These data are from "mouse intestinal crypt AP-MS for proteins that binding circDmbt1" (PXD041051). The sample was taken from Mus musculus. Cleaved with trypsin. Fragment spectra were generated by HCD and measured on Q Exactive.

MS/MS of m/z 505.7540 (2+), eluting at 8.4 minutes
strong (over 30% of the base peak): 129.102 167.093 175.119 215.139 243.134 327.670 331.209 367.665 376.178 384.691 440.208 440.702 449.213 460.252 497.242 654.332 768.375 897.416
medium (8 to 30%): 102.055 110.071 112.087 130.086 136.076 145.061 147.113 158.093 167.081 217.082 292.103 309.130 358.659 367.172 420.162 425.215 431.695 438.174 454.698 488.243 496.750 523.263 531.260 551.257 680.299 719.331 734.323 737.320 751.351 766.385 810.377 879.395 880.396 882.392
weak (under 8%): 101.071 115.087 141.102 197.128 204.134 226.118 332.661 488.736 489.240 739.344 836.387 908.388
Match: IENH(cam)EGVR
Reliability: 0.90
Also possible: none found
Modifications: carbamidomethylation on H4
Elemental formula: C41H67N15O15
Cleavages seen: 7 of 7
Source protein: Pyruvate kinase PKM (Pkm, P52480)
Labelled peaks:
m/z 102.055: imm. E
m/z 110.071: imm. H
m/z 112.087: imm. R-NH3
m/z 158.093: y1-NH3
m/z 175.119: y1
m/z 215.139: a2
m/z 243.134: b2
m/z 309.130: int. NH(cam)
m/z 327.670: y5++
m/z 331.209: y3
m/z 376.178: y6-NH3++
m/z 384.691: y6++
m/z 420.162: int. ENH(cam)-H2O
m/z 438.174: int. ENH(cam)
m/z 440.208: y7-H2O++
m/z 440.702: y7-NH3++
m/z 449.213: y7++
m/z 460.252: y4
m/z 496.750: parent-H2O++
m/z 497.242: parent-NH3++
m/z 523.263: a4
m/z 551.257: b4
m/z 654.332: y5
m/z 680.299: b5
m/z 737.320: b6
m/z 751.351: y6-NH3
m/z 768.375: y6
m/z 836.387: b7
m/z 880.396: y7-NH3
m/z 897.416: y7